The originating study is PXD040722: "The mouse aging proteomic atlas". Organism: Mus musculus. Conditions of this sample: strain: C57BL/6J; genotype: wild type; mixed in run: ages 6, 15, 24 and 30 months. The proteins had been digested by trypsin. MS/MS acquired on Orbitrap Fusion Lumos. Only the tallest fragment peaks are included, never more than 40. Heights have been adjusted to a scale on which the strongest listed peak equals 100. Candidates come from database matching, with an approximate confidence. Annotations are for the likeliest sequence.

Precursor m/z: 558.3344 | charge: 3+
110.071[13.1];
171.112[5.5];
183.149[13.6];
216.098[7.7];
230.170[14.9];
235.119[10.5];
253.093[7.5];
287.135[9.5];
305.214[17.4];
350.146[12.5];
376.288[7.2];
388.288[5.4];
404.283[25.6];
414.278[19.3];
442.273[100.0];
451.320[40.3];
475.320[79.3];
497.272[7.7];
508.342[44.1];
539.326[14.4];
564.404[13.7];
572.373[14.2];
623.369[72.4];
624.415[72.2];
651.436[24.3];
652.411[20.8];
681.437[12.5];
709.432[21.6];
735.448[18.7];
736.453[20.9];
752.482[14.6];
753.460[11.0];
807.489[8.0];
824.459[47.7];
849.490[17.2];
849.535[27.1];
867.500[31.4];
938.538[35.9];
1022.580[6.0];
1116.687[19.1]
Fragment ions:
- 451.320: y1
- 564.404: y2
- 651.436: y3
- 752.482: y4
- 849.535: y5
- 404.283: b1
- 475.320: b2
- 572.373: b3
- 709.432: b4
- 824.459: b5
- 376.288: a1
- 681.437: a4
- 350.146: int. PHD
- 110.071: immonium H
- 305.214: tag ion
Candidates:
- [TMTpro]-VAPHDPTSLK[TMTpro] (prob. 99%)
Modifications: a TMTpro tag on the N-terminus and a TMTpro tag on K10
Calculated monoisotopic mass: 1671.9805 Da
Bonds covered: 9 of 9
From protein: Leukemia inhibitory factor receptor (Lifr, P42703)
Protein positions: 426-435
Species: Mus musculus
Measured neutral mass: 1671.981 Da
Order taken from the database: none